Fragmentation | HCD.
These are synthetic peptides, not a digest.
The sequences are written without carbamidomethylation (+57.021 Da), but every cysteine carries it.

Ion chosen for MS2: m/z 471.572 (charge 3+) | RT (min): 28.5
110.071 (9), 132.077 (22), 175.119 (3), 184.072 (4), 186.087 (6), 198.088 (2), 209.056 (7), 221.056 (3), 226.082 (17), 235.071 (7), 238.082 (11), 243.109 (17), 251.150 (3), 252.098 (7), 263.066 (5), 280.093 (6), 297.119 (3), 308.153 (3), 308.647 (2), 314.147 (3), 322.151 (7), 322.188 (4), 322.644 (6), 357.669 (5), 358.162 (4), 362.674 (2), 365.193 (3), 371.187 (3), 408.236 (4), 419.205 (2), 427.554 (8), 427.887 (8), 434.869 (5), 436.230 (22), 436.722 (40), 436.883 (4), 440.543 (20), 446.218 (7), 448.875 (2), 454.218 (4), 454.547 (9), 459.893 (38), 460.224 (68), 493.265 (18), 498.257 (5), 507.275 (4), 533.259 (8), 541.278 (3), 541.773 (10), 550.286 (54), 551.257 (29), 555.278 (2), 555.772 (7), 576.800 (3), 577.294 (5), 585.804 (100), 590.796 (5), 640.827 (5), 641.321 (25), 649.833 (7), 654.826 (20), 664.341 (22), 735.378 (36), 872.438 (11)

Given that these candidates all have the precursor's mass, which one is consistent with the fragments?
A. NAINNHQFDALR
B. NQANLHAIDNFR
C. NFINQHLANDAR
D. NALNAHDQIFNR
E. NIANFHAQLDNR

The answer is B, NQANLHAIDNFR. Looking at matched b and y ions, we get 3 for A, 15 for B, 2 for C, 4 for D and 2 for E.

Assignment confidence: 0.99
Ion assignments:
110.07  imm H
175.12  y1
186.09  int(AN)
226.08  b2-NH3
243.11  b2
251.15  int(LH)
297.12  b3-NH3
314.15  b3
322.19  y2
365.19  int(NLH)
419.21  y3-NH3
436.23  y3
436.72  y7++
493.27  y8++
541.28  b5
541.77  y9-NH3++
550.29  y9++
551.26  y4
576.80  y10-H2O++
577.29  y10-NH3++
585.80  y10++
640.83  y11-H2O++
641.32  y11-NH3++
649.83  y11++
664.34  y5
735.38  y6
872.44  y7